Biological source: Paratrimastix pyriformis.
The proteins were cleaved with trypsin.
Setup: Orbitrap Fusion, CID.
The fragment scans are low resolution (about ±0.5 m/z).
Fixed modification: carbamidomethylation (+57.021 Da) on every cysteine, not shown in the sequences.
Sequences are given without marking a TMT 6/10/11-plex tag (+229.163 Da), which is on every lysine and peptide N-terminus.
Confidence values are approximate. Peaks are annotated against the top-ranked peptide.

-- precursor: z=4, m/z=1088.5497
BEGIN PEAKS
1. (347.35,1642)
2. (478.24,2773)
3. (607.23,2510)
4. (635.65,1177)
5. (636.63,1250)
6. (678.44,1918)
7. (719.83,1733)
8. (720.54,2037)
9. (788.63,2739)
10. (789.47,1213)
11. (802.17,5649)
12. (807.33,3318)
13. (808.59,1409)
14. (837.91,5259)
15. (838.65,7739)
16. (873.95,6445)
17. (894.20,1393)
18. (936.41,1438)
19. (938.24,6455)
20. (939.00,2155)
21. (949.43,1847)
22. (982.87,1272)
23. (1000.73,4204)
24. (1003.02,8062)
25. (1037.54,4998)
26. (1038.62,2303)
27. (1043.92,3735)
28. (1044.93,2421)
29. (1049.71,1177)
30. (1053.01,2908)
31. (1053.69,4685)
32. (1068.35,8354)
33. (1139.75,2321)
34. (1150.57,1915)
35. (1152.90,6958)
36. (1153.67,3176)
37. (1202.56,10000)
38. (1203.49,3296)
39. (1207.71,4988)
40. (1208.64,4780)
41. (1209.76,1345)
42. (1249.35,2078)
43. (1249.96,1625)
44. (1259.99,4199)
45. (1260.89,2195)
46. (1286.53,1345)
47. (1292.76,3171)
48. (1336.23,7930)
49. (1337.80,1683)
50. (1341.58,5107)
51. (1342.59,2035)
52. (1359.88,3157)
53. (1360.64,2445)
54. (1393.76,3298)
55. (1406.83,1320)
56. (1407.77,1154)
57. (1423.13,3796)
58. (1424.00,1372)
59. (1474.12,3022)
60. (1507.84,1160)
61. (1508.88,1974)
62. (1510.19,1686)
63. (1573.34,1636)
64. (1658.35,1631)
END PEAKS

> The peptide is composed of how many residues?
The peptide is 35 residues long.

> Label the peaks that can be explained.
347.35 is y3 +ATR; 478.24 is y4 +M; 607.23 is y5 +E; 678.44 is y6 +A; 807.33 is y7 +E; 936.41 is y8 +E; 1037.54 is y9 +T; 1150.57 is y10 +L; 1207.71 is y11 +G; 1406.83 is y13 +AQ; 1507.84 is y14 +T; 788.63 is b10^2+; 873.95 is b12^2+ +VA; 938.24 is b13^2+ +E; 1003.02 is b14^2+ +E; 1053.01 is b15^2+ +T; 1152.90 is b17^2+ +AQ; 1202.56 is b18^2+ +V; 1259.99 is b19^2+ +D; 1341.58 is b20^2+ +Y; 1423.13 is b21^2+ +Y; 1508.88 is b23^2+ +TA; 1658.35 is b26^2+ +QGL; 1139.75 is b6-18; 1038.62 is y9 13C; 1208.64 is y11 13C; 1407.77 is y13 13C

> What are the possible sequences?
KLVETQLSSMVAEETAQVDYYTAQGLTEEAEMATR (prob. 0.99)